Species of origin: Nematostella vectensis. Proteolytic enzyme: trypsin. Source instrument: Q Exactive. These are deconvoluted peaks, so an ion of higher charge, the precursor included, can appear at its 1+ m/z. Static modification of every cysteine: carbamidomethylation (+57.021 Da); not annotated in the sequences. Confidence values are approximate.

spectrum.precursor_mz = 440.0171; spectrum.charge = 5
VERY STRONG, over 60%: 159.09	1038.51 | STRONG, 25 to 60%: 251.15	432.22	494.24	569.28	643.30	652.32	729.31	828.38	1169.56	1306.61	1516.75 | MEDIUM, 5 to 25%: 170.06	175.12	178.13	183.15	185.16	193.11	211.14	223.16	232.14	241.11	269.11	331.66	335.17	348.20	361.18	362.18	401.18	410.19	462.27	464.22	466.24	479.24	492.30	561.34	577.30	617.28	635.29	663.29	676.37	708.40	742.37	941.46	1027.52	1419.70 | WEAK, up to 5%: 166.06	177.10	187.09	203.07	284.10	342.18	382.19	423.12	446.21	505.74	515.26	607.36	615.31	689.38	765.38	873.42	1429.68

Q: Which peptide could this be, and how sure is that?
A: HLENWPLHMPIVCHAEGR (prob. 0.99)

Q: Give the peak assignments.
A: 159.09 imm W, 175.12 y1, 183.15 PL-CO internal, 211.14 PL internal, 223.16 a2, 232.14 y2, 241.11 HM-CO internal, 251.15 b2, 269.11 HM internal, 331.66 b5-H2O++, 342.18 MPI internal, 348.20 PLH internal, 361.18 y3, 362.18 b3-H2O, 382.19 LHM internal, 432.22 y4, 466.24 a4, 479.24 PLHM internal, 494.24 b4, 505.74 b8-NH3++, 569.28 y5, 663.29 b5-NH3, 689.38 PLHMPI internal, 729.31 y6, 828.38 y7, 873.42 b7-NH3, 941.46 y8, 1027.52 b8, 1038.51 y9, 1169.56 y10, 1306.61 y11, 1419.70 y12, 1516.75 y13

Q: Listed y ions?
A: y1, y2, y3, y4, y5, y6, y7, y8, y9, y10, y11, y12 and y13.

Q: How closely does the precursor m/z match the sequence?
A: m/z (calc) = 440.0176; error = -1.2 ppm.